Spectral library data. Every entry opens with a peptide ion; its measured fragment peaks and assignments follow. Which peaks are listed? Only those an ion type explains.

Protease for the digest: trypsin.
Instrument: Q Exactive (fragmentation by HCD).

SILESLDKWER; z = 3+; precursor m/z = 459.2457
102.056:8 [immonium E]
159.092:4 [immonium W]
173.129:100 [a2]
175.120:10 [y1]
201.124:24 [b2]
215.140:27 [internal LE-CO]
229.119:4 [internal LD]
243.135:13 [internal LE]
304.163:5 [y2]
312.156:4 [internal LES-H2O]
330.168:6 [internal LES]
467.246:27 [y7 2+]
490.243:6 [y3]
522.762:9 [y8-H2O 2+]
531.768:16 [y8 2+]
579.304:7 [y9-H2O 2+]
588.309:53 [y9 2+]
618.338:8 [y4]
733.364:8 [y5]
846.450:6 [y6]
933.484:21 [y7]
Probability correct: 0.99